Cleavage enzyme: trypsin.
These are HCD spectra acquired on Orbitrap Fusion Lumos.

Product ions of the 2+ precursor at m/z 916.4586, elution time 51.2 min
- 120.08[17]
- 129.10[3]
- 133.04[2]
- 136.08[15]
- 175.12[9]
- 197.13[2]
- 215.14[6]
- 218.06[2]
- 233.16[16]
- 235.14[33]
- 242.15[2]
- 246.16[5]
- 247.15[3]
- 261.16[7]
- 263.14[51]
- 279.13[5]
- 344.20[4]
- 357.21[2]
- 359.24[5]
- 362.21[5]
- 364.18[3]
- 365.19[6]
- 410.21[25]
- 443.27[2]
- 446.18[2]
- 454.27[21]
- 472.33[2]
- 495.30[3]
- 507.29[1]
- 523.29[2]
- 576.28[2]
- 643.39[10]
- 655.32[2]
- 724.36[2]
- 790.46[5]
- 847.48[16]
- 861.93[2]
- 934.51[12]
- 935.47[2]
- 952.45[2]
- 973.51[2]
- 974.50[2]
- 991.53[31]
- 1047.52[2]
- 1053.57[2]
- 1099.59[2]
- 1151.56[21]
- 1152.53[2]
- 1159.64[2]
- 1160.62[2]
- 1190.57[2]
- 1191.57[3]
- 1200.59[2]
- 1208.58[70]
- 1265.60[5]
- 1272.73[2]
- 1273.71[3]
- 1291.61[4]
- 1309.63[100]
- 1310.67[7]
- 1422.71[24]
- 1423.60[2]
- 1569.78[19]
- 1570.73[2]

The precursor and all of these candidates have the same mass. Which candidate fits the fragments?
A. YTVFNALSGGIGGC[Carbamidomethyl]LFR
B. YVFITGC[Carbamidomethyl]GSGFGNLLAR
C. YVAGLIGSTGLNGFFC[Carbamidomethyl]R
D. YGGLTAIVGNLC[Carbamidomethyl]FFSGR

The peptide is YVFITGC[Carbamidomethyl]GSGFGNLLAR (B). Matched b and y ions per candidate: 2 for A, 19 for B, 3 for C and 1 for D.

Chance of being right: 99%
Assigned peaks: 120.08 [imm F], 133.04 [imm C(cam)], 136.08 [imm Y], 175.12 [y1], 197.13 [int. IT-H2O], 215.14 [int. IT], 218.06 [int. GC[Carbamidomethyl]], 233.16 [int. FI-CO], 235.14 [a2], 246.16 [y2], 247.15 [int. VF], 261.16 [int. FI], 263.14 [b2], 344.20 [int. FIT-H2O], 359.24 [y3], 362.21 [int. FIT], 410.21 [b3], 472.33 [y4], 495.30 [a4], 523.29 [b4], 576.28 [y11(2+)], 643.39 [y6], 655.32 [y13(2+)], 790.46 [y7], 847.48 [y8], 934.51 [y9], 973.51 [y10-H2O], 974.50 [y10-NH3], 991.53 [y10], 1151.56 [y11], 1190.57 [y12-H2O], 1191.57 [y12-H2O iso1], 1208.58 [y12], 1291.61 [y13-H2O], 1309.63 [y13], 1422.71 [y14], 1569.78 [y15]